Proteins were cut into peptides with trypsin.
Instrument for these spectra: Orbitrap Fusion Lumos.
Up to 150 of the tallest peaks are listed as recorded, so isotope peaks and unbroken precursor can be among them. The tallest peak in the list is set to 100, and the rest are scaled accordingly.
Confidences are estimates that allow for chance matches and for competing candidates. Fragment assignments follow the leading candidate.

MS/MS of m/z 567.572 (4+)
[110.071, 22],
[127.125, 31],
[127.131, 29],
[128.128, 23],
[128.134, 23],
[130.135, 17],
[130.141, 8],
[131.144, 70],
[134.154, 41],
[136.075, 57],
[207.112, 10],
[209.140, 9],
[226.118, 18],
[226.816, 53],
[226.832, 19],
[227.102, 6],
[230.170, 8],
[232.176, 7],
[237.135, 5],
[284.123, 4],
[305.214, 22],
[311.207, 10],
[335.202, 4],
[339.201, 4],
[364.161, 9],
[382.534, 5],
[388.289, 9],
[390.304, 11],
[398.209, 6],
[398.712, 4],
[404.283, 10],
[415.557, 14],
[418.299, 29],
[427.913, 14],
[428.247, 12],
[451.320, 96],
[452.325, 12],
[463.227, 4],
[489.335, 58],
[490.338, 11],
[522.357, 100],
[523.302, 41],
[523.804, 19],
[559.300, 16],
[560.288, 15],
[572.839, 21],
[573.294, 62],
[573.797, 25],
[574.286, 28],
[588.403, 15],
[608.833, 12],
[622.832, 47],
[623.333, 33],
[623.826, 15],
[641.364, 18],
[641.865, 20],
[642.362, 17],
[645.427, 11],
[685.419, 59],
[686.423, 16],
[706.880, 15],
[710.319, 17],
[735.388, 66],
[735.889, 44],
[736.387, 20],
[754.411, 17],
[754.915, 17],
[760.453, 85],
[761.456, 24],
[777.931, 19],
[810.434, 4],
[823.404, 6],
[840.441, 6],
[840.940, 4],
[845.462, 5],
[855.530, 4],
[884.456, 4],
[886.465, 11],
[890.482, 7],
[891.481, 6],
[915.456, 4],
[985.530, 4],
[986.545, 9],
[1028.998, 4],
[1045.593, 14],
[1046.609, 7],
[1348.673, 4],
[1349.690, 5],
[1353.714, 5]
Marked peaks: no assignments
First choice: no reliable match